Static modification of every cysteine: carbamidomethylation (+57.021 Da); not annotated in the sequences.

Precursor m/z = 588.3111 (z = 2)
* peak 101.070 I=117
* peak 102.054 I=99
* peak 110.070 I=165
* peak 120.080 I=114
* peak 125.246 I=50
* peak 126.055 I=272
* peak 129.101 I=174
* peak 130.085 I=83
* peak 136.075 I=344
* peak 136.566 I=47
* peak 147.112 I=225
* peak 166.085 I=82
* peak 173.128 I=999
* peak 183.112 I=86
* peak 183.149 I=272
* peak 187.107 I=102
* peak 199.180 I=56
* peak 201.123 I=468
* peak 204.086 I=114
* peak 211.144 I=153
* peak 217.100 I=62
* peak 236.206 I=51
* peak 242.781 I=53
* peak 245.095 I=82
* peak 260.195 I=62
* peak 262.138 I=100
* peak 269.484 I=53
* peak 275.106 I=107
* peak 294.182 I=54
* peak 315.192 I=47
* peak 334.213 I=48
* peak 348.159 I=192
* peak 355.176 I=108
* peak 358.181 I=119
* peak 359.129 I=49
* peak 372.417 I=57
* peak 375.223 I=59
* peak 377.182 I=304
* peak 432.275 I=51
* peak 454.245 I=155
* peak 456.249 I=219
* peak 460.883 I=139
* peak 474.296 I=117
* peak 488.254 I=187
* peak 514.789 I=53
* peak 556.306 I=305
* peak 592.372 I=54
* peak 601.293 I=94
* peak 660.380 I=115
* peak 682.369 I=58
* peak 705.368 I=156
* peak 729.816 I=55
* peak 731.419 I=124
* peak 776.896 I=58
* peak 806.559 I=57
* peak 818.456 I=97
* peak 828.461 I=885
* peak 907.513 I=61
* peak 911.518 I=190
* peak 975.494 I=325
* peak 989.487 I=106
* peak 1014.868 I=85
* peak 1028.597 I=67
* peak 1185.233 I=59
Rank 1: TVM(ox)PAWVIDK - 99%
Mods: oxidation on M3; Molecular formula: C54H86N12O15S; Precursor error: +1.7 ppm; Share of listed intensity explained: 50%; Protein: NAD(P)H oxidoreductase RTN4IP1, mitochondrial (RTN4IP1, Q8WWV3); Location: 41-50; Taxon: Homo sapiens; Neutral mass: 1174.608 Da
Fragment assignments: 129.101 is y1-H2O; 130.085 is y1-NH3; 147.112 is y1; 173.128 is a2; 183.112 is b2-H2O; 201.123 is b2; 217.100 is M(ox)P-CO internal; 245.095 is M(ox)P internal; 262.138 is y2; 348.159 is b3; 355.176 is PAW internal; 375.223 is y3; 454.245 is PAWV internal; 456.249 is y8-CH4SO++; 474.296 is y4; 488.254 is y8++; 660.380 is y5; 731.419 is y6; 828.461 is y7; 975.494 is y8

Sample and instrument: Taxon: Homo sapiens. The peptide ions were fragmented by HCD.